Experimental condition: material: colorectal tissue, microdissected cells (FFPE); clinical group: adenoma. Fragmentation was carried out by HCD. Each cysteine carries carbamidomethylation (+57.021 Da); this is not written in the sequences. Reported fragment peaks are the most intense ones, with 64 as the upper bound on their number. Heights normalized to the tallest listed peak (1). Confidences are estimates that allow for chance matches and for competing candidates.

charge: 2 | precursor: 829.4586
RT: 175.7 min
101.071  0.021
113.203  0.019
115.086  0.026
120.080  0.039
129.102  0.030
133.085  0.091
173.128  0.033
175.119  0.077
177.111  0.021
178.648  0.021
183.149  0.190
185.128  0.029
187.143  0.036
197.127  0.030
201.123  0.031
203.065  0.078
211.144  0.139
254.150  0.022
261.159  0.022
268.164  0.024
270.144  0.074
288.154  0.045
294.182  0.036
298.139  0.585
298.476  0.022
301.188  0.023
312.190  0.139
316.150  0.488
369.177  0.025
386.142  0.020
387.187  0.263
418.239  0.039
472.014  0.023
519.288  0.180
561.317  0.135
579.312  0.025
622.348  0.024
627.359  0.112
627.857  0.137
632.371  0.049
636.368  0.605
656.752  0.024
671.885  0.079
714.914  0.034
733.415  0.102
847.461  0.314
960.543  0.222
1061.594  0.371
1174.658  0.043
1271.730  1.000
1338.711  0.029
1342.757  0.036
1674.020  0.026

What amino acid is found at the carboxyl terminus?
It is arginine (R).

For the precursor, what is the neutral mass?
The expression (m/z − 1.00728) × 2 evaluates to 1656.903 Da.

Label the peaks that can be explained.
y1 +R at 175.12, y4 +AAT at 418.24, y5 +T at 519.29, y6 +I at 632.37, y7 +T at 733.42, y8 +N at 847.46, y9 +L at 960.54, y10 +T at 1061.59, y12 +PI at 1271.73, y12++ at 636.37, y13 +A at 1342.76, y13++ at 671.89, b2 +DS at 203.07, b3 +L at 316.15, b4 +A at 387.19, y12-H2O++ at 627.36, y12-NH3++ at 627.86, b3-H2O at 298.14, b4-H2O at 369.18, b6-H2O at 579.31, a3 at 288.15, int SL-CO at 173.13, int PI-CO at 183.15, int LA at 185.13, int SL at 201.12, int PI at 211.14, int PIT-H2O at 294.18, int PIT at 312.19

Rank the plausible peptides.
DSLAPITLNTITAATR (99%)

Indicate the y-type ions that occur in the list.
y1, y4, y5, y6, y7, y8, y9, y10, y12 and y13.

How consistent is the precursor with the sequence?
Error in ppm: -1.2 (calculated m/z 829.4596).

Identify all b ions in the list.
b2, b3 and b4.

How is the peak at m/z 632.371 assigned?
m/z 632.371 represents y6, namely the last 6 residues (ITAATR), charge 1+.